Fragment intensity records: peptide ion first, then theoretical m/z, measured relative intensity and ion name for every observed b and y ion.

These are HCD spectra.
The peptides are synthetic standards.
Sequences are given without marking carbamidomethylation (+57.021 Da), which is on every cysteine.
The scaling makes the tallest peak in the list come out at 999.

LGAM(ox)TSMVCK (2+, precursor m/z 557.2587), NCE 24
147.113	340	y1
171.113	420	b2
242.150	460	b3
307.143	679	y2
389.185	380	b4
406.212	310	y3
436.687	350	y7^2+
472.206	699	y8^2+
490.233	120	b5
500.717	390	y9^2+
537.252	210	y4
577.265	50	b6
624.284	549	y5
708.305	80	b7
725.332	949	y6
807.374	180	b8
872.367	629	y7
943.405	290	y8
967.405	100	b9
1000.426	999	y9

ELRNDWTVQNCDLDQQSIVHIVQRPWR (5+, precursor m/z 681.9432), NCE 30
175.119	155	y1
243.134	56	b2
364.546	28	y8^3+
371.709	28	y5^2+
399.235	28	b3
407.696	28	b6^2+
421.243	127	y6^2+
458.220	113	b7^2+
464.274	84	y11^3+
477.785	42	y7^2+
507.754	42	b8^2+
546.315	394	y8^2+
571.783	28	b9^2+
587.988	98	y14^3+
595.849	478	y9^2+
625.683	70	y15^3+
628.305	408	b5
652.391	324	y10^2+
664.025	84	y16^3+
695.907	915	y11^2+
717.369	155	y17^3+
755.383	113	y18^3+
759.936	689	y12^2+
814.384	338	b6
823.966	676	y13^2+
881.479	999	y14^2+
915.432	746	b7
938.021	506	y15^2+
995.534	563	y16^2+
1014.500	450	b8
1075.550	169	y17^2+
1132.571	169	y18^2+
1142.559	98	b9

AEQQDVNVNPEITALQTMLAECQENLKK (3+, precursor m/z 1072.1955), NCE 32
147.113	171	y1
201.087	710	b2
275.208	276	y2
329.146	999	b3
388.292	105	y3
457.204	408	b4
502.335	315	y4
560.277	131	y9^2+
572.231	592	b5
631.377	184	y5
671.299	421	b6
682.339	79	y11^2+
732.863	118	y12^2+
759.436	184	y6
785.342	145	b7
796.892	79	y13^2+
853.434	92	y14^2+
884.411	434	b8
888.953	53	y15^2+
919.467	513	y7
939.477	131	y16^2+
996.019	79	y17^2+
998.454	66	b9
1048.509	539	y8
1060.540	105	y18^2+
1109.066	657	y19^2+
1119.546	894	y9
1166.088	289	y20^2+
1215.622	118	y21^2+
1232.630	539	y10
1272.643	92	y22^2+
1322.178	145	y23^2+
1363.671	460	y11
1379.691	92	y24^2+
1464.719	539	y12
1592.777	381	y13
1705.861	210	y14
1776.898	171	y15
1877.946	223	y16

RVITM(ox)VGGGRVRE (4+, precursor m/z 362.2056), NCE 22
148.060	11	y1
256.177	111	b2
309.176	44	b5^2+
326.171	22	y9^3+
337.191	55	y6^2+
359.854	44	y10^3+
365.701	966	y7^2+
369.261	244	b3
415.236	999	y8^2+
415.731	355	b8^2+
470.309	144	b4
488.753	289	y9^2+
539.277	67	y10^2+
617.344	133	b5

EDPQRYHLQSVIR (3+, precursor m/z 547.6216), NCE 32
175.119	121	y1
245.077	69	b2
288.203	17	y2
358.227	34	y6^2+
387.271	34	y3
426.756	52	y7^2+
463.709	172	b7^2+
474.303	396	y4
508.288	17	y8^2+
520.251	69	b8^2+
584.281	17	b9^2+
586.338	121	y9^2+
602.362	568	y5
626.289	34	b5
627.797	34	b10^2+
650.368	155	y10^2+
677.331	17	b11^2+
698.894	999	y11^2+
715.446	327	y6
756.408	69	y12^2+
789.353	52	b6
852.505	34	y7
926.411	86	b7

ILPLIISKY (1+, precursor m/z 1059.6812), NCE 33
227.175	130	b2
310.176	70	y2
324.228	999	b3
397.208	120	y3
437.312	809	b4
510.292	140	y4
550.396	470	b5
623.376	90	y5
663.480	120	b6
750.512	40	b7
833.513	310	y7
878.607	20	b8
946.597	20	y8

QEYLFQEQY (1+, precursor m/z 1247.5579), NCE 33
182.081	80	y1
258.108	809	b2
310.140	140	y2
421.172	999	b3
439.182	70	y3
534.256	310	b4
567.241	60	y4
681.324	170	b5
714.309	40	y5
809.383	50	b6
827.393	20	y6
938.425	40	b7

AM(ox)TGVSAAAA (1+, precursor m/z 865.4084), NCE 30
161.092	80	y2
219.080	909	b2
232.129	110	y3
320.127	380	b3
377.149	819	b4
476.217	999	b5
563.249	340	b6
634.286	559	b7
647.336	90	y8
705.324	559	b8
776.361	360	b9

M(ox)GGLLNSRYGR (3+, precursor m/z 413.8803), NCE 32
175.119	110	y1
205.064	80	b2
232.140	60	y2
262.086	30	b3
276.156	10	y4^2+
319.672	140	y5^2+
376.694	839	y6^2+
395.204	200	y3
433.236	969	y7^2+
489.778	360	y8^2+
518.288	539	y9^2+
546.799	999	y10^2+
638.337	20	y5
752.380	20	y6

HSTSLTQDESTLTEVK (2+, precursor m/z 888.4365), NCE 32
147.113	270	y1
225.098	999	b2
246.181	460	y2
326.146	80	b3
375.224	120	y3
413.178	110	b4
435.701	20	b8^2+
476.271	330	y4
500.223	100	b9^2+
526.262	200	b5
543.739	30	b10^2+
589.356	110	y5
627.310	130	b6
690.403	110	y6
701.328	70	b13^2+
755.368	110	b7
777.435	190	y7
870.395	370	b8
906.478	180	y8
999.438	170	b9
1021.505	200	y9
1086.470	120	b10
1149.563	150	y10
1187.517	130	b11
1250.611	400	y11
1300.602	70	b12
1363.695	90	y12
1401.649	50	b13
1450.727	170	y13
1530.692	140	b14
1551.775	280	y14
1629.760	50	b15
1638.807	190	y15

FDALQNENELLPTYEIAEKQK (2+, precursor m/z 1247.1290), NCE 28
334.140	160	b3
403.266	80	y3
447.224	70	b4
603.346	160	y5
716.430	80	y6
818.368	60	b7
845.473	90	y7
959.991	90	y16^2+
1024.021	80	y17^2+
1061.453	110	b9
1080.563	70	y18^2+
1116.081	140	y19^2+
1174.537	140	b10
1206.636	999	y10
1287.622	100	b11
1319.721	300	y11
1432.805	150	y12
1675.890	100	y14
1918.976	90	y16